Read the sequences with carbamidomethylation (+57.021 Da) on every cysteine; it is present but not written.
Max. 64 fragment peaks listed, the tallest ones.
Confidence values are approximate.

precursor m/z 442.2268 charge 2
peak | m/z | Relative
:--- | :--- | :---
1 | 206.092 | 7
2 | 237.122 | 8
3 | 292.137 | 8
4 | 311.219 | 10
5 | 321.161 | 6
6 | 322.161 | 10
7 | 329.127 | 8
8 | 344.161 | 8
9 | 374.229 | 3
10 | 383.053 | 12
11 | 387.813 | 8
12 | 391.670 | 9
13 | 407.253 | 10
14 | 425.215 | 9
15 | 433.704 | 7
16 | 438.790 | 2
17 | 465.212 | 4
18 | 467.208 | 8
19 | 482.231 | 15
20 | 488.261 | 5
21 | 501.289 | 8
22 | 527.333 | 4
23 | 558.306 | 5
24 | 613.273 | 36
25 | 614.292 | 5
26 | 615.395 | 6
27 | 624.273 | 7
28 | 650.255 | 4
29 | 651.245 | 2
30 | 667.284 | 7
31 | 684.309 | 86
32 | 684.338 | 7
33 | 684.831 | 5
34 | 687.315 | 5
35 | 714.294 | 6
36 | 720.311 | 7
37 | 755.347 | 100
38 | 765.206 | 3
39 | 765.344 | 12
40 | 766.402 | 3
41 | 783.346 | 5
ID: KAAMGSYR (high, 99%)
Modifications: none | Elemental formula: C37H62N12O11S | Monoisotopic mass: 882.4382 Da | Precursor mass error: +1.0 ppm | Explained intensity: 55% | Bond coverage: 5 of 7 | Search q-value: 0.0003 | Protein: Uncharacterized protein (CCNA_02913, A0A0H3CDE9) | Order taken from the database: S6-R8
Fragment annotation: y3 425.215, p-NH3(2+) 433.704, y4-NH3 465.212, y4 482.231, y5 613.273, y6-NH3 667.284, y6 684.309, y7 755.347

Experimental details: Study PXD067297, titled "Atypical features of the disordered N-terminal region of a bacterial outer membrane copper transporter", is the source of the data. Sample from Caulobacter vibrioides NA1000. The sample: strain: NA1000; medium: PYE. The protease used was trypsin. Instrument | timsTOF Pro.